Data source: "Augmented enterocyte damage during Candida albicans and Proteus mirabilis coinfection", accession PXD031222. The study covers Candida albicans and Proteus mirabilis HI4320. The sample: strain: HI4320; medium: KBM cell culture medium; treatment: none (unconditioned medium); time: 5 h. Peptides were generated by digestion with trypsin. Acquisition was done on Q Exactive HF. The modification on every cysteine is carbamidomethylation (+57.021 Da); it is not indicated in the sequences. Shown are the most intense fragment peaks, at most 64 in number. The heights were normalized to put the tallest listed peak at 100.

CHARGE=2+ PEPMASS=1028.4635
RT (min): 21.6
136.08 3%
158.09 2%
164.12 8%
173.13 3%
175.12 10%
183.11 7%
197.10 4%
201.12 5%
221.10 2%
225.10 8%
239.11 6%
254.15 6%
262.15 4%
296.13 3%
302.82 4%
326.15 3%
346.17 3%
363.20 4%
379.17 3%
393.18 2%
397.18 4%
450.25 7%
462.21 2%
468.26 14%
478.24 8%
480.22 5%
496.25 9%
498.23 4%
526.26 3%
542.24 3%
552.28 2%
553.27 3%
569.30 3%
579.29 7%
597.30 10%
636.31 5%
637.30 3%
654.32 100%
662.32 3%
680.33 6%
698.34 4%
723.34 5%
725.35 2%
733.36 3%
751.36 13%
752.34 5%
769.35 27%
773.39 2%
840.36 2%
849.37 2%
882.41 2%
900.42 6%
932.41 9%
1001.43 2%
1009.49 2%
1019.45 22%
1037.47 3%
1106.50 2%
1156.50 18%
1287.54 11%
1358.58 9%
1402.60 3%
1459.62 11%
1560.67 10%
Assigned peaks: y(1) +R at 175.12 | y(2) +S at 262.15 | y(3) +T at 363.20 | y(4) +Y at 526.26 | y(6) +GA at 654.32 | y(7) +N[+0.9840] at 769.35 | y(8) +Y at 932.41 | y(9) +S at 1019.45 | y(10) +H at 1156.50 | y(11) +M at 1287.54 | y(12) +A at 1358.58 | y(14) +TT at 1560.67 | y(15)++ +H at 849.37 | b(2) +VT at 201.12 | b(5) +ASH at 496.25 | b(6) +T at 597.30 | b(7) +T at 698.34 | b(9) +AM at 900.42 | b(10) +H at 1037.47 | b(13) +SYN[+0.9840] at 1402.60 | b(14) +G at 1459.62 | y(1)-NH3 at 158.09 | y(3)-NH3 at 346.17 | y(6)-H2O at 636.31 | y(9)-H2O at 1001.43 | y(15)-H2O++ at 840.36 | b(2)-H2O at 183.11 | b(3)-H2O at 254.15 | b(5)-H2O at 478.24 | b(6)-H2O at 579.29 | b(7)-H2O at 680.33 | b(9)-H2O at 882.41 | b(11)-H2O at 1106.50 | a(2) at 173.13 | a(5) at 468.26 | a(10) at 1009.49 | SH-CO internal at 197.10 | HT-H2O internal at 221.10 | SH internal at 225.10 | HT internal at 239.11 | ASH internal at 296.13 | SHT internal at 326.15 | TASH internal at 397.18 | imm. Y at 136.08
Sequences that fit:
#1 VTASHTTAMHSYN[+0.9840]GAYTSR | near certain
Chemical formula: C86H130N26O31S | Precursor mass error: +0.4 ppm | Matched intensity: 82% | Stretches of unproven order: V1-T2, A3-S4